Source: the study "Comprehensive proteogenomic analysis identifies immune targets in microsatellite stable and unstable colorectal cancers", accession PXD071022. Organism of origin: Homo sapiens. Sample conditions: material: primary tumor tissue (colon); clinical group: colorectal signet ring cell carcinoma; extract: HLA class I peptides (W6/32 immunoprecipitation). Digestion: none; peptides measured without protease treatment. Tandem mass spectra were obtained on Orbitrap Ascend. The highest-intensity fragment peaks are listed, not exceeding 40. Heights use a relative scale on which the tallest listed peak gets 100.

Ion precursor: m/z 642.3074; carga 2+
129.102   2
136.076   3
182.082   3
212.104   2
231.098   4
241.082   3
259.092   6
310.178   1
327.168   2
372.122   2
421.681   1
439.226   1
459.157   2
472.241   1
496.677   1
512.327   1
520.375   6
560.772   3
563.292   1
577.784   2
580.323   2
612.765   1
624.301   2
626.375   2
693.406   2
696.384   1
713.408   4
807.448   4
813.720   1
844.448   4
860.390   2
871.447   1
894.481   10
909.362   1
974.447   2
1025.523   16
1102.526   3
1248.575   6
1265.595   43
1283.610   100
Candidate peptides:
1) EEMSNLRNKY, very high, 99%
Theoretical neutral mass: 1282.5976 Da
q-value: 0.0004
Taxon: Homo sapiens
Explained peaks: 182.08 y1, 310.18 y2, 580.32 y4, 693.41 y5, 807.45 y6, 894.48 y7, 1025.52 y8, 577.78 y9++, 259.09 b2, 860.39 b7, 974.45 b8, 1102.53 b9, 563.29 y4-NH3, 439.23 y7-NH3++, 241.08 b2-H2O, 372.12 b3-H2O, 459.16 b4-H2O, 231.10 a2, 1283.61 p, 512.33 int(LRNK), 136.08 Y immonium